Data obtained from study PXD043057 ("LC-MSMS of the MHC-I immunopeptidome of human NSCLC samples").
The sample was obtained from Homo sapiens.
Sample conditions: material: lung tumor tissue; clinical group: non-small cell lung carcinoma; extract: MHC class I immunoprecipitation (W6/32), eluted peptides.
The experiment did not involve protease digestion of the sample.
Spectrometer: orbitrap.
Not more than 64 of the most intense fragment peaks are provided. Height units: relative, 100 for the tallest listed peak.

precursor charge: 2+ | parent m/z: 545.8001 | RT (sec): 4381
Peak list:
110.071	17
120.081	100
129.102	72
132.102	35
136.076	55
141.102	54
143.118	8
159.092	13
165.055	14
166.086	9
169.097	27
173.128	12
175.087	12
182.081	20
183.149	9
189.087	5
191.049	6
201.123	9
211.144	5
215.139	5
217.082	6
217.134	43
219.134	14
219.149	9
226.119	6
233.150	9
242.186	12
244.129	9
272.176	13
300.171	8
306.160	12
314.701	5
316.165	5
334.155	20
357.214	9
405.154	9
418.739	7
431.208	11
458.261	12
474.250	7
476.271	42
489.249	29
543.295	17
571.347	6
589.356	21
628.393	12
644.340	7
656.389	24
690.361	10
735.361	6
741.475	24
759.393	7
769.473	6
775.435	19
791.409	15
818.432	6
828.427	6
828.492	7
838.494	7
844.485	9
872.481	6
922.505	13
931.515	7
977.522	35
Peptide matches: {"APFWLKDTL": 0.99}
Elemental formula: C54H79N11O13
Error: -0.2 ppm
Share of listed intensity explained: 38%
Cleavages seen: 6 of 8
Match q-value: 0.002
Source protein: Enoyl-CoA delta isomerase 1, mitochondrial (ECI1, P42126)
Annotation: 120.081 imm. F, 141.102 a2, 476.271 y4, 132.102 y1, 169.097 b2, 589.356 y5, 775.435 y6, 543.295 WLKD internal, 922.505 y7, 159.092 imm. W, 458.261 y4-18, 431.208 PFW internal, 233.150 y2, 357.214 LKD internal, 571.347 y5-18, 215.139 y2-18, 316.165 b3